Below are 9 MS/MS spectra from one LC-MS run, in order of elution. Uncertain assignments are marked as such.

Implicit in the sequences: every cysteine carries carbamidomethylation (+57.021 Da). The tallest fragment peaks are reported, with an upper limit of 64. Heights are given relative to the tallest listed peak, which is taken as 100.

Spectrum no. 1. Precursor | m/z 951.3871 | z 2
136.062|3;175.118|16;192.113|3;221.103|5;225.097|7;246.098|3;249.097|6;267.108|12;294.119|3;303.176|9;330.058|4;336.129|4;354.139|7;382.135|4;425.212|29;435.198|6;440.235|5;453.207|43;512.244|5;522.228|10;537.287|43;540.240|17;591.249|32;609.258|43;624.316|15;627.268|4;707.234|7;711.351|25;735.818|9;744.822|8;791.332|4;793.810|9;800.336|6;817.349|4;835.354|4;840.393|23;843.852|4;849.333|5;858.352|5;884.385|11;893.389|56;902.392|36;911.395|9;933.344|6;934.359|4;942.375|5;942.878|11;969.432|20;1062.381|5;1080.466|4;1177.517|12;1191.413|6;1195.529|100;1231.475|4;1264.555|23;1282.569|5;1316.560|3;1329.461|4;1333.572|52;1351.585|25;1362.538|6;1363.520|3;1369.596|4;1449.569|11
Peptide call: VSEHSS(+79.97)PEEESSPHQR (almost certain)
Explained intensity: 71%
Order not shown by the fragments: V1-E3, P7-E8
Peak annotations:
175.118 → y1
225.097 → internal HS
249.097 → internal EH-H2O
267.108 → internal EH
303.176 → y2
336.129 → internal SEH-H2O
354.139 → internal SEH
425.212 → a4
435.198 → b4-H2O
440.235 → y3
453.207 → b4
512.244 → a5
522.228 → b5-H2O
537.287 → y4
540.240 → b5
609.258 → b6-H3PO4
624.316 → y5
707.234 → b6
711.351 → y6
744.822 → y13-H3PO4++
793.810 → y13++
835.354 → b8-H3PO4
840.393 → y7
849.333 → y14-H2O++
902.392 → p-H3PO4++
933.344 → b8
942.375 → p-H2O++
942.878 → p-NH3++
969.432 → y8
1062.381 → b9
1080.466 → y9-H2O
1177.517 → y10-H2O
1191.413 → b10
1195.529 → y10
1264.555 → y11-H3PO4
1351.585 → y12-H3PO4
1362.538 → y11
1449.569 → y12

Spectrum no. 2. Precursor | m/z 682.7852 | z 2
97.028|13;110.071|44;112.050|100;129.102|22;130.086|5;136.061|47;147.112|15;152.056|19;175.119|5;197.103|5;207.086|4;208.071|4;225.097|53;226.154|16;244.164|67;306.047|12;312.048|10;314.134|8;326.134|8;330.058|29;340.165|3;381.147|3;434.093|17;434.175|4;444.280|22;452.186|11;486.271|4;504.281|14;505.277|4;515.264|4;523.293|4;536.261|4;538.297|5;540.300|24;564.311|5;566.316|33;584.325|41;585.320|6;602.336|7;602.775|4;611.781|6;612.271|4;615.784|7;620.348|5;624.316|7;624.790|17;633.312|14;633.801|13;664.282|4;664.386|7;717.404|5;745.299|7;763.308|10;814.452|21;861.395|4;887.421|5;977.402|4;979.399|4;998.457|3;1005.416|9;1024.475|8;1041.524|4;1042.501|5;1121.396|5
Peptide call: HSHS(+79.97)GSTSPYPK (more likely than not) or HSHSGSTS(+79.97)PYPK (less likely)
Same sequence; the site is what is uncertain.
Peak annotations (best match):
110.071 → imm H
129.102 → y1-H2O
130.086 → y1-NH3
147.112 → y1
197.103 → a2
207.086 → b2-H2O
225.097 → b2
226.154 → y2-H2O
244.164 → y2
486.271 → y4-H2O
504.281 → y4
763.308 → b8-H3PO4
1121.396 → b10

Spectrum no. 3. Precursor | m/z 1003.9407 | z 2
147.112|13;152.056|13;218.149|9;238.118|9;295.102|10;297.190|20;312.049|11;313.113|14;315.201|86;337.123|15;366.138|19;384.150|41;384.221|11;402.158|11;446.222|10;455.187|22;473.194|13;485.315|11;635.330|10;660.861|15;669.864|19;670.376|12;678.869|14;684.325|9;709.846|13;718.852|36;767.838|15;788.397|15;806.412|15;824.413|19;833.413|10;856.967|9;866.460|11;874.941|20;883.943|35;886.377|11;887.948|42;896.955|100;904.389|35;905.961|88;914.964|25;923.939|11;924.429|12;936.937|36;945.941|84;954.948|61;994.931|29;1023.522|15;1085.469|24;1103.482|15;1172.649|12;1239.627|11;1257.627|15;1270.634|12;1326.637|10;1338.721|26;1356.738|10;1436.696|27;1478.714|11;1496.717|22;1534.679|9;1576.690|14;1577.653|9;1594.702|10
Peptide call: ENSAAPS(+79.97)PIRPHSTS(+79.97)PAK (highly likely)
Explained intensity: 42%
Order not shown by the fragments: E1-A4, P6-S7, P8-R10, P11-S15
Peak annotations:
147.112 → y1
218.149 → y2
297.190 → y3-H2O
313.113 → b3-H2O
315.201 → y3
384.150 → b4-H2O
384.221 → y4-H3PO4
402.158 → b4
455.187 → b5-H2O
473.194 → b5
718.852 → y13-H3PO4++
767.838 → y13++
806.412 → y8-H3PO4
833.413 → y16-H3PO4++
886.377 → y8-H2O
904.389 → y8
954.948 → p-H3PO4++
994.931 → p-H2O++
1085.469 → b10-H2O
1103.482 → b10
1172.649 → y11-H3PO4
1239.627 → b12-H3PO4
1270.634 → y11
1326.637 → b13-H3PO4
1436.696 → y13-H3PO4
1534.679 → y13
1594.702 → b15-H3PO4

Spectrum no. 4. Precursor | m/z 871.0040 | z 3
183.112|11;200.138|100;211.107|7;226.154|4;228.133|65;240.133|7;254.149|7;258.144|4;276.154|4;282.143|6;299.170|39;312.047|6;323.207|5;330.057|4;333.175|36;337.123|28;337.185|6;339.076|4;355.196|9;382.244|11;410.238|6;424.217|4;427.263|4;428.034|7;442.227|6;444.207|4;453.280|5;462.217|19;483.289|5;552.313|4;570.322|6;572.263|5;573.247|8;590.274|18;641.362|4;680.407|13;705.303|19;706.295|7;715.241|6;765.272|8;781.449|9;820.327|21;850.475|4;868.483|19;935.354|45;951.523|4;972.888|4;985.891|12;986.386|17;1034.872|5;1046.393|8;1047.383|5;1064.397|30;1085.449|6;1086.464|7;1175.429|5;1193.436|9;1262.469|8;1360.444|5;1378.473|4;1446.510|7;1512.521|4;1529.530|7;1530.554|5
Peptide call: NLAKPGVTSTS(+79.97)DS(+79.97)EEDDDQEGEK (about even) or NLAKPGVTST(+79.97)SDS(+79.97)EEDDDQEGEK (less likely) or NLAKPGVTST(+79.97)S(+79.97)DSEEDDDQEGEK (less likely) or NLAKPGVTS(+79.97)TSDS(+79.97)EEDDDQEGEK (less likely)
Same sequence; the site is what is uncertain.
Peak annotations (best match):
200.138 → a2
211.107 → b2-NH3
226.154 → internal KP
228.133 → b2
254.149 → b5-NH3++
258.144 → y2-H2O
276.154 → y2
282.143 → b3-NH3
299.170 → b3
333.175 → y3
355.196 → internal PGVT
382.244 → internal KPGV
410.238 → b4-NH3
427.263 → b4
442.227 → internal PGVTS
444.207 → y4-H2O
462.217 → y4
572.263 → y5-H2O
573.247 → y5-NH3
590.274 → y5
680.407 → b7
705.303 → y6
781.449 → b8
820.327 → y7
850.475 → b9-H2O
868.483 → b9
935.354 → y8
951.523 → b10-H2O
1046.393 → y9-H2O
1064.397 → y9
1175.429 → y10-H2O
1193.436 → y10
1262.469 → y11-H3PO4
1360.444 → y11
1530.554 → b14-NH3

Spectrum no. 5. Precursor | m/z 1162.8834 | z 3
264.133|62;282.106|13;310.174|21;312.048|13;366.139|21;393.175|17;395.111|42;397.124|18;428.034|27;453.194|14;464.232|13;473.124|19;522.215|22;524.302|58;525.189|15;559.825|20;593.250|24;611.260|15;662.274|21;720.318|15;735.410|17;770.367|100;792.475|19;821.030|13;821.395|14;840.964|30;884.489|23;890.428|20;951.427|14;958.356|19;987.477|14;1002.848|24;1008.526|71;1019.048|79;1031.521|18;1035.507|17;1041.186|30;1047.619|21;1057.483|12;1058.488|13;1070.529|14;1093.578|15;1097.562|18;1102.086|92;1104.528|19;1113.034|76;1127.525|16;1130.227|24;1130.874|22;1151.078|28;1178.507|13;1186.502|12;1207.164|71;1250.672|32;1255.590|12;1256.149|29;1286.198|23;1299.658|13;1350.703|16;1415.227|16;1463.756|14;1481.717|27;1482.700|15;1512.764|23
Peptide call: T(+79.97)PSPPEEASPLPS(+79.97)PTASPNHTLAPASPAPVRPR (about even) or TPS(+79.97)PPEEASPLPS(+79.97)PTASPNHTLAPASPAPVRPR (less likely)
Same sequence; the site is what is uncertain.
Peak annotations (best match):
453.194 → internal PPEE
524.302 → y10++
559.825 → y11++
720.318 → b7-H3PO4
735.410 → y14++
792.475 → y7
840.964 → y16++
884.489 → y17++
958.356 → b9-H2O
1019.048 → y20++
1041.186 → y30+++
1047.619 → y10
1102.086 → y22-H3PO4++
1130.227 → p-H3PO4+++
1151.078 → y22++
1186.502 → b11
1207.164 → y24-H3PO4++
1250.672 → y25-H3PO4++
1255.590 → b25-H3PO4++
1256.149 → y24++
1286.198 → y26-H3PO4++
1299.658 → y25++
1350.703 → y27-H3PO4++
1415.227 → y28-H3PO4++
1463.756 → y29-H3PO4++
1512.764 → y29++

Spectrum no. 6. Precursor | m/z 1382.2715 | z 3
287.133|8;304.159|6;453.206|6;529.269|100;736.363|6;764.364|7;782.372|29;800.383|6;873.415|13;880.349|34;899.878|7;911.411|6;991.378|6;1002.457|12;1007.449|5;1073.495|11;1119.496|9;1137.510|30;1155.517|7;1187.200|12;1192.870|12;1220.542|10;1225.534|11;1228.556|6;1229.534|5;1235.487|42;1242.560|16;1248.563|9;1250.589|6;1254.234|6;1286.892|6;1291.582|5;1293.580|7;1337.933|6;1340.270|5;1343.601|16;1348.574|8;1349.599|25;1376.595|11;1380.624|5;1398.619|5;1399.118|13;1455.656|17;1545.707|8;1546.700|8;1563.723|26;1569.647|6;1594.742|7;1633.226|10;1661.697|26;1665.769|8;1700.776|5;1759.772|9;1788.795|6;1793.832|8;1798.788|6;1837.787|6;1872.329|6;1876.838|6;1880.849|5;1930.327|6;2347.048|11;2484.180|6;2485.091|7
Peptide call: ASQPSPPAHEAGYSTLAQSYTSDHPSELPEEPSS(+79.97)PQER (highly likely) or ASQPSPPAHEAGYSTLAQSYTSDHPSELPEEPS(+79.97)SPQER (less likely)
Same sequence; the site is what is uncertain.
Explained intensity: 74%
Order not shown by the fragments: A1-Q3, P4-S5, P6-A8, G12-Y13, T15-L16, Y20-D23, P25-E27, P29-E31, P32-S34, P35-Q36, E37-R38
Peak annotations (best match):
287.133 → b3
304.159 → y2
453.206 → b5-H2O
529.269 → y4
736.363 → b8
782.372 → y7-H3PO4
873.415 → b9
880.349 → y7
899.878 → y15++
911.411 → y8-H3PO4
991.378 → y8-H2O
1002.457 → b10
1073.495 → b11
1137.510 → y10-H3PO4
1235.487 → y10
1242.560 → b24++
1250.589 → y11-H3PO4
1286.892 → y35+++
1293.580 → b13
1348.574 → y11
1349.599 → p-H3PO4+++
1376.595 → p-NH3+++
1380.624 → b14
1399.118 → b27++
1455.656 → b28++
1563.723 → y14-H3PO4
1594.742 → b16
1633.226 → b31++
1661.697 → y14
1665.769 → b17
1700.776 → y15-H3PO4
1759.772 → b34-H3PO4++
1788.795 → y33-H3PO4++
1793.832 → b18
1837.787 → y33++
1872.329 → b36-H3PO4++
1880.849 → b19
2347.048 → b23

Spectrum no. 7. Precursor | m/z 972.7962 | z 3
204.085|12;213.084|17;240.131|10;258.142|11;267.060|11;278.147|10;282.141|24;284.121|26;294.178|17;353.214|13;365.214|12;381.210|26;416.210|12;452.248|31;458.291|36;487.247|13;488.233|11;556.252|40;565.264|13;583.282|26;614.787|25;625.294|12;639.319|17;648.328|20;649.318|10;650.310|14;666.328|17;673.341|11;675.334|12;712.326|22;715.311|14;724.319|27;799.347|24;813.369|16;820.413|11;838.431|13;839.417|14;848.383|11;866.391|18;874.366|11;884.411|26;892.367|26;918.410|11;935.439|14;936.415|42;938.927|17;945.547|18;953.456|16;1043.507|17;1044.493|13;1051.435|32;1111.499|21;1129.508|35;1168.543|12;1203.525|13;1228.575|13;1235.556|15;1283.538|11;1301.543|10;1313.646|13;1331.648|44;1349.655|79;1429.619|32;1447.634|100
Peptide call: SPPVAMETASTGVAAVPDALDHSSS(+79.97)PTLK (more likely than not) or SPPVAMETASTGVAAVPDALDHS(+79.97)SSPTLK (less likely)
Same sequence; the site is what is uncertain.
Peak annotations (best match):
213.084 → internal PD
240.131 → internal TGV-H2O
258.142 → internal TGV
282.141 → b3
284.121 → internal PDA
294.178 → internal PPV
353.214 → a4
365.214 → internal PPVA
381.210 → b4
452.248 → b5
458.291 → y4
583.282 → b6
625.294 → y5
675.334 → y13-H3PO4++
712.326 → b7
715.311 → y13-H2O++
724.319 → y13++
799.347 → y7
813.369 → b8
838.431 → y8-H3PO4
866.391 → b9-H2O
884.411 → b9
918.410 → y8-H2O
936.415 → y8
953.456 → y9-H3PO4
1051.435 → y9
1111.499 → b12-H2O
1129.508 → b12
1228.575 → b13
1235.556 → y11
1349.655 → y13-H3PO4
1429.619 → y13-H2O
1447.634 → y13

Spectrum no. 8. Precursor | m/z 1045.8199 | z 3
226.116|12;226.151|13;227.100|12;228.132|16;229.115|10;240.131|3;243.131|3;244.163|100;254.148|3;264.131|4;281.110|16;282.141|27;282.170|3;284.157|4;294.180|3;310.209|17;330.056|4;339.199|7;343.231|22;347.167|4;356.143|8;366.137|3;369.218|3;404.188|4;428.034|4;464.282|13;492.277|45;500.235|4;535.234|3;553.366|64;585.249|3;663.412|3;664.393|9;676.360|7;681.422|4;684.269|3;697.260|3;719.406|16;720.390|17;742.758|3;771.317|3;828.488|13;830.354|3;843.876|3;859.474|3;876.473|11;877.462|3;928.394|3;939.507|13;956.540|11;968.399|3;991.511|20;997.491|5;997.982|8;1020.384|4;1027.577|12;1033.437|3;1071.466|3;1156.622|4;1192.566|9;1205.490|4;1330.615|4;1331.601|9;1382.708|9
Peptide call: VQPPSPLPS(+79.97)SIDSNSS(+79.97)PEEAQFQPIVPK (less likely) or VQPPSPLPSS(+79.97)IDSNSS(+79.97)PEEAQFQPIVPK (less likely) or VQPPSPLPSSIDSNS(+79.97)S(+79.97)PEEAQFQPIVPK (less likely) or VQPPSPLPSSIDS(+79.97)NSS(+79.97)PEEAQFQPIVPK (less likely)
Same sequence; the site is what is uncertain.
Peak annotations (best match):
226.116 → internal QP
226.151 → y2-H2O
227.100 → internal PE
228.132 → b2
229.115 → internal ID
244.163 → y2
264.131 → internal PPS-H2O
282.141 → internal PPS
310.209 → internal PIV
339.199 → internal QPI
343.231 → y3
347.167 → internal AQF
356.143 → internal PEE
404.188 → internal QFQ
492.277 → internal PPSPL
553.366 → y5
664.393 → y6-NH3
681.422 → y6
719.406 → b7
828.488 → y7
939.507 → y8-NH3
956.540 → y8
968.399 → y17-NH3++
1027.577 → y9
1156.622 → y10
1382.708 → y12

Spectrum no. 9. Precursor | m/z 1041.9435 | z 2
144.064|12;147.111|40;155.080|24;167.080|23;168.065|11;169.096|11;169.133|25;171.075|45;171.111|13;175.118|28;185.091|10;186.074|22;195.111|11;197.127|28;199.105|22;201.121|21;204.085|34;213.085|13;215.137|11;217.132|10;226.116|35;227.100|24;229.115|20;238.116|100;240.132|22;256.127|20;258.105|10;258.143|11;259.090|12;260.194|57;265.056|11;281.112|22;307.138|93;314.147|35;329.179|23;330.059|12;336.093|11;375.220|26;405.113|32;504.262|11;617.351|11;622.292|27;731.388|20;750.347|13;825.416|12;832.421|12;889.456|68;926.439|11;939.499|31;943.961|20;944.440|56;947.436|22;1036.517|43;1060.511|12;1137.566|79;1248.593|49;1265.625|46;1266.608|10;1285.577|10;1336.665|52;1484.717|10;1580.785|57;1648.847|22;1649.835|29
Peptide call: S(+79.97)PAS(+79.97)PFAQTFGTNLEDIK (almost certain)
Explained intensity: 47%
Order not shown by the fragments: S1-P2, P5-F6, G11-T12
Peak annotations:
147.111 → y1
167.080 → b2-H3PO4
169.096 → internal PA
201.121 → internal DI-CO
229.115 → internal DI
238.116 → b3-H3PO4
260.194 → y2
265.056 → b2
329.179 → internal TNL
336.093 → b3
375.220 → y3
405.113 → b4-H3PO4
504.262 → y4
617.351 → y5
731.388 → y6
889.456 → y8
1036.517 → y9
1137.566 → y10
1248.593 → y11-NH3
1265.625 → y11
1336.665 → y12
1580.785 → y14

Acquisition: The study's record names Macaca mulatta and Rattus norvegicus. The proteins were cleaved with trypsin. Acquired on Q Exactive.